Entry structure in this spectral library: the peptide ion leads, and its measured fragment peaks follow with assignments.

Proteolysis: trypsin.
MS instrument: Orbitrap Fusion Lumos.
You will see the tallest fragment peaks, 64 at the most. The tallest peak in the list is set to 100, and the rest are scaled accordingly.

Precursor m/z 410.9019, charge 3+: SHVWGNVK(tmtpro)
451.319[100] [y1]
324.166[43] [b3]
225.098[34] [b2]
567.266[17] [b5]
305.214[16] [tag ion]
681.309[13] [b6]
388.287[10]
550.387[7] [y2]
169.097[6]
438.209[6]
226.118[5]
653.315[5] [a6]
141.102[5]
226.822[5]
510.245[5] [b4]
636.287[5]
450.317[4]
433.273[4]
306.156[3] [b3-H2O]
232.177[3]
343.176[3] [internal VWG]
241.629[3]
539.271[3] [a5]
286.154[3] [internal VW]
482.250[3] [a4]
208.072[2]
457.219[2] [internal VWGN]
508.229[2]
466.255[2]
560.375[2]
376.159[2]
582.240[2]
237.134[2] [internal HV]
704.426[2] [y4-NH3]
358.151[1] [internal WGN]
322.241[1]
346.243[1]
664.284[1] [b6-NH3]
247.629[1]
549.255[1] [b5-H2O]
663.301[1] [b6-H2O]
647.403[1] [y3-NH3]
554.842[1]
Estimated probability: 99%